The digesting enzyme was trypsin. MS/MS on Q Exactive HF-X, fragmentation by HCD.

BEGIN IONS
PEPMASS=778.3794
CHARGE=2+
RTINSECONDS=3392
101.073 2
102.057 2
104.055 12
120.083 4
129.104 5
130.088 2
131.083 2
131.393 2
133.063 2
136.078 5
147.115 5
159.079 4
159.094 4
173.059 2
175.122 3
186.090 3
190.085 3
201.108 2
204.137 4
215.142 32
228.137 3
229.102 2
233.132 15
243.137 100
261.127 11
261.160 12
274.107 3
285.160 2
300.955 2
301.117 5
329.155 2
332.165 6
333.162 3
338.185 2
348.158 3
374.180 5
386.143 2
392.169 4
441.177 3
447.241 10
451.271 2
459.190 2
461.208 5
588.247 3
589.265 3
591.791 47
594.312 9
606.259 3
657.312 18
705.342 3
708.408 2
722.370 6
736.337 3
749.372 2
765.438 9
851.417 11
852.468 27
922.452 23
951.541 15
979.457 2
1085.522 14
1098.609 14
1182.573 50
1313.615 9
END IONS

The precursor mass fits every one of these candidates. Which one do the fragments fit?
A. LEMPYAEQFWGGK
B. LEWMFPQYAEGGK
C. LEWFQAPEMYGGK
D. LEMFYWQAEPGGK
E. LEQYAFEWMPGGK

Answer: A
Ion types: b and y; matched: 16 for A, 6 for B, 6 for C, 9 for D and 6 for E.

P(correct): 99%
Peak assignments: 101.073 is immonium Q | 102.057 is immonium E | 104.055 is immonium M | 120.083 is immonium F | 129.104 is y(1)-H2O | 130.088 is y(1)-NH3 | 136.078 is immonium Y | 147.115 is y(1) | 159.094 is immonium W | 201.108 is internal MP-CO | 204.137 is y(2) | 215.142 is a(2) | 229.102 is internal MP | 233.132 is internal PY-CO | 243.137 is b(2) | 261.127 is internal PY | 261.160 is y(3) | 332.165 is internal PYA | 374.180 is b(3) | 392.169 is internal MPY | 447.241 is y(4) | 461.208 is internal PYAE | 591.791 is y(10)(2+) | 594.312 is y(5) | 657.312 is y(11)(2+) | 705.342 is b(6) | 722.370 is y(6) | 736.337 is internal PYAEQF | 851.417 is y(7) | 922.452 is y(8) | 1085.522 is y(9) | 1182.573 is y(10) | 1313.615 is y(11)
Probable second peptide in the scan: SADGQFVSGGSILYR [z=2] - 159.079 is b(2) | 175.122 is y(1) | 274.107 is b(3) | 338.185 is y(2) | 451.271 is y(3) | 459.190 is b(5) | 606.259 is b(6) | 765.438 is y(7) | 852.468 is y(8) | 951.541 is y(9) | 1098.609 is y(10)